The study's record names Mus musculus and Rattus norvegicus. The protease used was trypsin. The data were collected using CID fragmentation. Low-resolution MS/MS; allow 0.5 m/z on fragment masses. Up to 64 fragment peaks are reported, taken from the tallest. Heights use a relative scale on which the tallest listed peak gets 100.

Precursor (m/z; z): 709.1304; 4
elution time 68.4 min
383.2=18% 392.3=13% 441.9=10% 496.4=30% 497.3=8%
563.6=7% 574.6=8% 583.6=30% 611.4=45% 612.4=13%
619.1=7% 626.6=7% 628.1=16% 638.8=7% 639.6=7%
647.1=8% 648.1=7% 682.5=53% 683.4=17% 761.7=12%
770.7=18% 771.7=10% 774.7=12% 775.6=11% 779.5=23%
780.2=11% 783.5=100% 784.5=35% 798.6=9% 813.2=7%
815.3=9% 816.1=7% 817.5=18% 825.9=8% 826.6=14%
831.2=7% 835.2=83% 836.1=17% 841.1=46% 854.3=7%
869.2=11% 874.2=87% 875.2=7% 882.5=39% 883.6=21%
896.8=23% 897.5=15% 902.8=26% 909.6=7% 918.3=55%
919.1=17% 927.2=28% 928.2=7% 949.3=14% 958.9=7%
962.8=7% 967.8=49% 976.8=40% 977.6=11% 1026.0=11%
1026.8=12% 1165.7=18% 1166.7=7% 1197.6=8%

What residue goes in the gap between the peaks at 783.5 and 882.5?
The step is 99.0; valine (V) has residue mass 99.1 and matches it.

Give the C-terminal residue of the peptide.
R (arginine).

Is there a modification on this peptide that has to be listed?
No modification to report.

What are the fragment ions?
383.2	y(3)
496.4	y(4)
611.4	y(5)
682.5	y(6)
783.5	y(7)
392.3	y(7)(2+)
882.5	y(8)
441.9	y(8)(2+)
1165.7	y(11)
831.2	y(22)(3+)
869.2	y(23)(3+)
902.8	y(24)(3+)
626.6	b(6)
628.1	b(11)(2+)
770.7	b(13)(2+)
835.2	b(14)(2+)
927.2	b(16)(2+)
976.8	b(17)(2+)
1026.0	b(18)(2+)
918.3	b(16)-H2O(2+)
497.3	y(4) isotope
612.4	y(5) isotope
683.4	y(6) isotope
784.5	y(7) isotope
1166.7	y(11) isotope

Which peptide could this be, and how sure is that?
KTLVALFTDHQWVEPSVVTADLHAR (confidence 0.99)

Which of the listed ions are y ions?
y3, y4, y5, y6, y7, y8, y11, y22, y23 and y24.

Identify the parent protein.
Neuroligin-3 (Nlgn3, Q8BYM5, Mus musculus), residues 449 to 473 (shared; other genes: 2).

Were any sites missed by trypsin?
1 (after K1).

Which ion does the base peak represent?
m/z 783.5 is y(7): the last 7 residues (TADLHAR), charge 1+.